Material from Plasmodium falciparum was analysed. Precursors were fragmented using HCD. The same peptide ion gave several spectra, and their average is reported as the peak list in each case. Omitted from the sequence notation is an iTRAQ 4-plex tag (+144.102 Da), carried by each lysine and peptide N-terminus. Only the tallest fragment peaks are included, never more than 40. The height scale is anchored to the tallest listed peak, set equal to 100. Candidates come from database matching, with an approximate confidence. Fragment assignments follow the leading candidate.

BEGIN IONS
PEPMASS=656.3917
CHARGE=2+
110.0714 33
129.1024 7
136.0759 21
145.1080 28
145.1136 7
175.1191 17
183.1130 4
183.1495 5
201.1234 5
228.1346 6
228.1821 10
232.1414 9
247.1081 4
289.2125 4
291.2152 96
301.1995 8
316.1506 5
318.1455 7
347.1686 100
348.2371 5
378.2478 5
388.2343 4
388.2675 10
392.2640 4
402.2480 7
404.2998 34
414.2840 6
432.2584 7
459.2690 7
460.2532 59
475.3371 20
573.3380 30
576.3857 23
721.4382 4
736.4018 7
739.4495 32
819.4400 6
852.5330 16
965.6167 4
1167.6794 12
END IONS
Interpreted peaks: 136.08 (Imm-Y), 145.11 (whole tag), 232.14 (b1), 291.22 (y1), 347.17 (b2), 404.30 (y2), 432.26 (a3), 460.25 (b3), 475.34 (y3), 573.34 (b4), 576.39 (y4), 721.44 (y5-H2O), 736.40 (b5), 739.45 (y5), 819.44 (b6-H2O), 852.53 (y6), 965.62 (y7)
What it could be:
  SDIIYTAIK | 99%
Modified residues: only the fixed ones | Theoretical neutral mass: 1310.7689 Da | Residues the ladder does not order: none